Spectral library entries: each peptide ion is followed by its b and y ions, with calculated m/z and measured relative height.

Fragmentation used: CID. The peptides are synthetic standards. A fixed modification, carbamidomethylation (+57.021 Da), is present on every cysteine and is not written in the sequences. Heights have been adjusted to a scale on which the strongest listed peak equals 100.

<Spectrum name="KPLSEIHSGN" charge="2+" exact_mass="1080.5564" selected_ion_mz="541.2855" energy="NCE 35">
<x>190.082 226.155 277.114 278.160 328.654 339.239 372.170 403.232 414.173 426.271 428.712 446.748 475.259 477.238 527.257 555.314 656.300 668.398 743.332 805.457 856.416 892.489 949.510 953.469</x>
<I>5 17 24 3 2 19 2 41 31 10 8 61 78 100 63 32 12 44 46 73 37 5 2 76</I>
<ann>"y2" "b2" "y3" "b5 2+" "y6 2+" "b3" "y7 2+" "b7 2+" "y4" "b4" "y8 2+" "b8 2+" "b9 2+" "y9 2+" "y5" "b5" "y6" "b6" "y7" "b7" "y8" "b8" "b9" "y9"</ann>
</Spectrum>

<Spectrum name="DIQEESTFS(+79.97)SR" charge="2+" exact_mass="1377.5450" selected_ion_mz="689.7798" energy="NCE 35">
<x>229.118 262.151 339.136 357.177 382.652 429.149 447.174 486.219 511.695 576.218 615.262 632.266 677.265 702.294 764.297 803.342 893.340 950.410 1022.383 1117.409 1150.441 1204.441</x>
<I>6 13 3 22 2 43 1 19 19 100 49 17 20 9 71 6 15 15 27 1 3 2</I>
<ann>"b2" "y2" "y5 2+" "b3" "y6 2+" "y3" "y7 2+" "b4" "y8 2+" "y4" "b5" "y10 2+" "y5" "b6" "y6" "b7" "y7" "b8" "y8" "b9" "y9" "b10"</ann>
</Spectrum>

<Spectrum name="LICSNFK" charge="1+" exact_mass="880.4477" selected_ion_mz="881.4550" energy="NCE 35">
<x>294.181 387.206 408.224 474.238 495.256 588.281 655.287 735.349 768.371</x>
<I>6 11 9 4 34 14 100 40 8</I>
<ann>"y2" "b3" "y3" "b4" "y4" "b5" "y5" "b6" "y6"</ann>
</Spectrum>

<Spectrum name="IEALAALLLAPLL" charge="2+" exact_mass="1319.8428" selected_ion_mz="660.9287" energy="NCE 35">
<x>243.134 245.186 314.171 342.239 413.276 427.255 498.292 526.360 569.329 639.444 682.413 752.528 795.497 823.565 894.602 908.582 979.619 1076.671 1078.723 1189.755 1207.766</x>
<I>4 5 5 25 37 5 12 45 34 100 70 35 42 9 5 42 33 9 2 12 1</I>
<ann>"b2" "y2" "b3" "y3" "y4" "b4" "b5" "y5" "b6" "y6" "b7" "y7" "b8" "y8" "y9" "b9" "b10" "b11" "y11" "b12" "y12"</ann>
</Spectrum>

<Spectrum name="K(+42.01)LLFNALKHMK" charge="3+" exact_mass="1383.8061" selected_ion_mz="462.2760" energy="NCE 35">
<x>142.602 147.113 278.153 284.197 364.218 397.281 415.212 421.760 485.808 494.773 543.307 544.349 551.315 554.337 607.858 619.858 656.391 658.392 727.428 729.429 841.471 842.513</x>
<I>2 1 3 11 1 7 5 3 3 13 8 3 100 4 21 6 2 2 1 3 1 2</I>
<ann>"b2 2+" "y1" "y2" "b2" "y6 2+" "b3" "y3" "b7 2+" "b8 2+" "y8 2+" "y4" "b4" "y9 2+" "b9 2+" "y10 2+" "b10 2+" "y5" "b5" "y6" "b6" "y7" "b7"</ann>
</Spectrum>

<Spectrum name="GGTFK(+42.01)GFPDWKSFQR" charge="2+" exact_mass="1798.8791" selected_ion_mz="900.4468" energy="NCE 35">
<x>303.178 363.166 369.184 450.246 483.743 532.270 533.272 537.278 590.293 605.804 634.315 665.373 719.367 737.362 749.362 792.902 813.391 834.414 843.425 851.452 871.936 949.441 966.479 1063.532 1135.521 1210.600 1263.616 1267.622 1350.648 1437.727 1497.716 1625.775</x>
<I>2 2 1 4 1 2 5 19 2 3 2 13 49 9 2 12 3 4 11 62 11 11 5 100 5 14 7 59 2 10 4 5</I>
<ann>"y2" "b4" "b7 2+" "y3" "y7 2+" "y8 2+" "b5" "y4" "b6" "y9 2+" "y10 2+" "y5" "y11 2+" "b7" "b13 2+" "y12 2+" "b14 2+" "b8" "y13 2+" "y6" "y14 2+" "b9" "y7" "y8" "b10" "y9" "b11" "y10" "b12" "y11" "b13" "b14"</ann>
</Spectrum>

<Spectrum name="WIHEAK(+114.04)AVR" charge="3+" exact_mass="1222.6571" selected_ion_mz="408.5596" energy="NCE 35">
<x>175.119 274.187 283.640 294.185 300.171 329.703 345.224 394.225 437.230 440.227 462.754 475.746 519.296 525.280 566.272 587.362 637.309 658.399 787.442</x>
<I>9 19 3 12 11 13 64 55 6 22 100 5 60 47 4 5 9 3 4</I>
<ann>"y1" "y2" "b4 2+" "y4 2+" "b2" "y5 2+" "y3" "y6 2+" "b3" "b6 2+" "y7 2+" "b7 2+" "y8 2+" "b8 2+" "b4" "y4" "b5" "y5" "y6"</ann>
</Spectrum>

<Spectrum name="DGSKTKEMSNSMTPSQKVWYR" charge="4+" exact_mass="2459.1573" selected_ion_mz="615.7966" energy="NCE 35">
<x>245.119 312.169 338.182 355.194 373.688 376.216 388.183 432.557 439.208 466.539 482.724 483.761 489.230 524.262 527.901 528.593 532.288 539.745 570.587 572.273 582.812 583.261 623.330 646.308 648.782 657.985 691.848 699.305 708.335 734.366 746.368 747.832 748.869 751.425 762.689 763.377 782.384 791.348 792.385 855.377 857.906 877.408 879.484 919.425 922.427 964.440 966.516 1063.568 1397.604</x>
<I>2 4 9 4 2 7 2 2 4 4 7 4 11 62 2 2 60 7 7 4 67 51 56 16 31 7 100 11 4 18 7 2 38 29 7 11 13 4 49 13 11 7 7 9 9 2 4 13 2</I>
<ann>"b5 2+" "y4 2+" "y2" "y8 3+" "b7 2+" "y5 2+" "b4" "y10 3+" "b8 2+" "b13 3+" "b9 2+" "y7 2+" "b5" "y3" "b15 3+" "y13 3+" "y8 2+" "b10 2+" "b16 3+" "y14 3+" "y9 2+" "b11 2+" "y4" "b18 3+" "b12 2+" "y16 3+" "y11 2+" "b13 2+" "b19 3+" "y18 3+" "b7" "b14 2+" "y12 2+" "y5" "b20 3+" "y19 3+" "y20 3+" "b15 2+" "y13 2+" "b16 2+" "y14 2+" "b8" "y6" "b17 2+" "y15 2+" "b9" "y7" "y8" "b13"</ann>
</Spectrum>